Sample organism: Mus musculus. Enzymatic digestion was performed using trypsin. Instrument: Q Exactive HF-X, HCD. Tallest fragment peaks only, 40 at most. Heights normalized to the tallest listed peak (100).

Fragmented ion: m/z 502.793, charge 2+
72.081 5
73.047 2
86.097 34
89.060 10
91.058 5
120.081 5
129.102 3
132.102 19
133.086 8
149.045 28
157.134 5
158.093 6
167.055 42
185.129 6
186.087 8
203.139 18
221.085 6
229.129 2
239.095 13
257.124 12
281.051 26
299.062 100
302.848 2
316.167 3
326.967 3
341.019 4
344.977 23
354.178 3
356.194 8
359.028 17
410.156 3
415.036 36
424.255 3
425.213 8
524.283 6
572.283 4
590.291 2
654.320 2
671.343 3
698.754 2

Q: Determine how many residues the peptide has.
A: It contains 10 residues.

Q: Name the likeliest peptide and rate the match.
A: NAAVFSVLAL
Confidence: confident, 99%

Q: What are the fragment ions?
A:
132.10: y(1)+
203.14: y(2)+
186.09: b(2)+
257.12: b(3)+
356.19: b(4)+
590.29: b(6)+
185.13: y(2)-H2O+
572.28: b(6)-H2O+
158.09: a(2)+
229.13: a(3)+
72.08: imm. V
86.10: imm. L/I
120.08: imm. F

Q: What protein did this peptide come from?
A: PAN2-PAN3 deadenylation complex catalytic subunit Pan2 (Pan2, Q8BGF7), residues 1191 to 1200.

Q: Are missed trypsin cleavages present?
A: No missed sites.